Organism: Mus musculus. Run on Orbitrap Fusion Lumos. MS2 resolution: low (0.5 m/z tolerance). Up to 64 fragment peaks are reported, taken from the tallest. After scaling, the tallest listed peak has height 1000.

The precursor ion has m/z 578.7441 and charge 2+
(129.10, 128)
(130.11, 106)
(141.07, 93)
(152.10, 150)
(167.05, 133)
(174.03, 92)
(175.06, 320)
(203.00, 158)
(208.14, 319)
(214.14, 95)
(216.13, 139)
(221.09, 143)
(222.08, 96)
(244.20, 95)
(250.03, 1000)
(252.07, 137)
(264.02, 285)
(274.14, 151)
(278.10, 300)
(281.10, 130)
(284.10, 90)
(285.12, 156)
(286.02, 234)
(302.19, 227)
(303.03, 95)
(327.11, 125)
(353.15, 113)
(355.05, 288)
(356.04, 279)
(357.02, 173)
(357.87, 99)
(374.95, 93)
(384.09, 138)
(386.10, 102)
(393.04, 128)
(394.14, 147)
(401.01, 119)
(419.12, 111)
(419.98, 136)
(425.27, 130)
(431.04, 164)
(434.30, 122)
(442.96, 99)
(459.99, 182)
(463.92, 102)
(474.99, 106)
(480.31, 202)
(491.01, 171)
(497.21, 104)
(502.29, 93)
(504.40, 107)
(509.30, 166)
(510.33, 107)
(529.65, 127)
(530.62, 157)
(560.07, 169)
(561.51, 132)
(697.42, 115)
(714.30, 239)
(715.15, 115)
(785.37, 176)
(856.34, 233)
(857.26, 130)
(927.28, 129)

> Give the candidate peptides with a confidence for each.
MAAADS[+79.9663]VQQR
Posterior probability: 99%

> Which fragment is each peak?
ion	m/z
y1+ or a2+	175.06
y6-H3PO4+	714.30
y8-H3PO4+	856.34
b5+	459.99
y7-H3PO4+	785.37
y3+	431.04
b2+	203.00
y2-H2O+	285.12
b3+	274.14
y8-H3PO4+ isotope	857.26
y9-H3PO4+	927.28
precursor-H3PO4++	529.65
b4-H2O+	327.11
y5+	697.42
y6-H3PO4+ isotope	715.15